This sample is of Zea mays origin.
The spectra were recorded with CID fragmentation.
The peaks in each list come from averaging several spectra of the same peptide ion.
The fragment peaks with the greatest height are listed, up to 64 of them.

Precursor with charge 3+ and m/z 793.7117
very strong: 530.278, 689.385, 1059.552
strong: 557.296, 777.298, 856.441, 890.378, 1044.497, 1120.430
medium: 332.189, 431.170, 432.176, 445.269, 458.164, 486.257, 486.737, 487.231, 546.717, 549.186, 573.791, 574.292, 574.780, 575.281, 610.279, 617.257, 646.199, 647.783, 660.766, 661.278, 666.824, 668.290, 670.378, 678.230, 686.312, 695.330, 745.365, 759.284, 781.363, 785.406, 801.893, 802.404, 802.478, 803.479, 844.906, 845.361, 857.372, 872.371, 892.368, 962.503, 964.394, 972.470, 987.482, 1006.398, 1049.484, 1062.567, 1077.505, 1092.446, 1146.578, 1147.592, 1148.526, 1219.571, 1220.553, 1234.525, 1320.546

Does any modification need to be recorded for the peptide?
Yes, list carbamidomethylation on C4, deamidation on N9 and carbamidomethylation on C14.

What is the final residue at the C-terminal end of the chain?
Residue: lysine (K).

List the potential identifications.
DISC(cam)SDVLN(deam)DLSPC(cam)LPFLQGK (secure)

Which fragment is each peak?
y3+	332.189
N(deam)DLS internal	431.170
y4+	445.269
b4-H2O+	458.164
PFLQ internal	486.257
y9++	530.278
y10++	573.791
b6+	678.230
y6+	689.385
y13++	745.365
b7-H2O+	759.284
b7+	777.298
y14++	801.893
y14++ isotope	802.404
y7+	802.478
b8-H2O+	872.371
b8+	890.378
y8+	962.503
y9+	1059.552
a10+	1092.446
b10+	1120.430
y10+	1146.578
y10+ isotope	1147.592
b12+	1320.546

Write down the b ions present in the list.
b6, b7, b8, b10 and b12.